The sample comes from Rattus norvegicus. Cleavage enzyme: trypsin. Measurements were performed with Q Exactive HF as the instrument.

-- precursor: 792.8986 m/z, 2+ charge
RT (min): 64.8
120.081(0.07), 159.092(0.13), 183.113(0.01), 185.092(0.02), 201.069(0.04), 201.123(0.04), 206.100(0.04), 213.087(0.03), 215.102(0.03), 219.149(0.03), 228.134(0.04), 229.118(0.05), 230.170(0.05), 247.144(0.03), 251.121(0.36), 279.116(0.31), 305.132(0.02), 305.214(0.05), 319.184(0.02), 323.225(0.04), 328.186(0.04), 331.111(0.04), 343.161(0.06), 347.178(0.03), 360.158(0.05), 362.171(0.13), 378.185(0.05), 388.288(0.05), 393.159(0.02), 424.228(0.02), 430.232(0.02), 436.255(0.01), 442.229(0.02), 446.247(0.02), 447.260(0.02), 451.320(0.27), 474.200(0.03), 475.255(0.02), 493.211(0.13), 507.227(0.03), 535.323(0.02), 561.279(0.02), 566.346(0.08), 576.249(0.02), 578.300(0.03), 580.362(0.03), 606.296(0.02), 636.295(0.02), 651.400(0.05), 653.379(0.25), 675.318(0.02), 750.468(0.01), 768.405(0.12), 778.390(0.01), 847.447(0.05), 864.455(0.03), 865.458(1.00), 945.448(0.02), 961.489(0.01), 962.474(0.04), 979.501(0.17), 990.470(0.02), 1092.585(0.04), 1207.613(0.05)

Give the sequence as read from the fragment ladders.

Precursor m/z 792.8986 at 2+ works out to 1583.783 Da neutral mass.

Reading the y ions from the C-terminus, with water plus a proton (19.018) as the start:
y1 451.320: +432.302 = K(+304.21)
y2 566.346: +115.026 = D
y3 653.379: +87.033 = S
y4 768.405: +115.026 = D
y5 865.458: +97.053 = P
y6 979.501: +114.043 = N
y7 1092.585: +113.084 = L/I
y8 1207.613: +115.028 = D
Beyond the last y ion, up to the whole peptide (MH+): 377.18 = a stretch of undetermined residues

Here is the b series, read from the N-terminus and starting from a proton (1.007):
b2 279.116: +278.109 = perhaps D + Y, or F + M (order unknown)
b3 378.185: +99.069 = V
b4 493.211: +115.026 = D
b5 606.296: +113.085 = L/I

What the steps support is {278.109}VDLNPDSDK[TMTpro]; they leave the rest open. L stands for leucine or isoleucine, which have the same mass.

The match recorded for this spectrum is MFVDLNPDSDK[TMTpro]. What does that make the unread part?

The gap of 278.109 is MF, calculated 278.109.
Total: 1583.783 Da calculated, 1583.783 Da from the precursor.

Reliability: 0.99
Fragment ions:
- y_1 +K[TMTpro], 451.320
- y_2 +D, 566.346
- y_3 +S, 653.379
- y_4 +D, 768.405
- y_5 +P, 865.458
- y_6 +N, 979.501
- y_7 +L, 1092.585
- y_8 +D, 1207.613
- b_2 +MF, 279.116
- b_3 +V, 378.185
- b_4 +D, 493.211
- b_5 +L, 606.296
- y_5-H2O, 847.447
- y_5-H2O++, 424.228
- y_6-H2O, 961.489
- y_6-NH3, 962.474
- a_2, 251.121
- a_5, 578.300
- internal PD-CO, 185.092
- internal DL-CO, 201.123
- internal PD, 213.087
- internal VD, 215.102
- internal FV-CO, 219.149
- internal LN, 228.134
- internal DL, 229.118
- internal FV, 247.144
- internal VDL, 328.186
- internal DLN, 343.161
- internal FVD, 362.171
- internal VDLN, 442.229
- internal FVDL, 475.255
- imm(F), 120.081
- tag ion, 305.214